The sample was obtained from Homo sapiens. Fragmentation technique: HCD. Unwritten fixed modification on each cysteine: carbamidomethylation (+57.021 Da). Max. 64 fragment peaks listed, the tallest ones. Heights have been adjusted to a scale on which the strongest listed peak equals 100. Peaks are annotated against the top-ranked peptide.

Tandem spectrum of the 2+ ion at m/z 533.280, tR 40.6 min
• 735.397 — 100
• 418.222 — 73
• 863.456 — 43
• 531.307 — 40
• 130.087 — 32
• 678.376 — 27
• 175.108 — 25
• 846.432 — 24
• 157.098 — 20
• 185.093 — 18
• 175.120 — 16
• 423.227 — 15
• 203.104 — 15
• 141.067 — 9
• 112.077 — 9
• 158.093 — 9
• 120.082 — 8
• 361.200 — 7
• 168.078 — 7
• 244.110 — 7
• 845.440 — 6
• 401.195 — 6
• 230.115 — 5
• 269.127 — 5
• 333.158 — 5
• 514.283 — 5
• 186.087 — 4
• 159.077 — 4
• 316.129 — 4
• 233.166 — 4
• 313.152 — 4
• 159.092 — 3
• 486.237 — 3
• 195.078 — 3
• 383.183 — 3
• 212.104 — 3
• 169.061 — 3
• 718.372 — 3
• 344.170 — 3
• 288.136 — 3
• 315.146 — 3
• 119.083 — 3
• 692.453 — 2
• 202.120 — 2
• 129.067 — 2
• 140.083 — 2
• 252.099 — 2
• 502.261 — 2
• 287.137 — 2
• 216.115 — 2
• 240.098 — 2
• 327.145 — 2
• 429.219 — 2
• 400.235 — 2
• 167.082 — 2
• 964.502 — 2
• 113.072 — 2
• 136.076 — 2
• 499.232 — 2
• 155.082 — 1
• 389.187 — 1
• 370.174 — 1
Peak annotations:
175.120  y1
361.200  y2
418.222  y3
531.307  y4
678.376  y5
735.397  y6
863.456  y7
964.502  y8
203.104  b2
158.093  y1-NH3
344.170  y2-NH3
401.195  y3-NH3
514.283  y4-NH3
718.372  y6-NH3
846.432  y7-NH3
185.093  b2-H2O
313.152  b3-H2O
370.174  b4-H2O
175.108  a2
186.087  QG internal
202.120  TQ-CO internal
212.104  TQ-H2O internal
216.115  GW-CO internal
230.115  TQ internal
244.110  GW internal
269.127  TQG-H2O internal
287.137  TQG internal
333.158  QGF internal
120.082  Imm-F
159.092  Imm-W
Sequences that fit: {"TTQGFIGWR": "99%"}
Source protein: Ciliary microtubule inner protein 1 (CIMIP1, Q9H1P6); Protein positions: 94-102; Precursor neutral mass: 1064.545 Da; Residues whose order the peaks leave open: none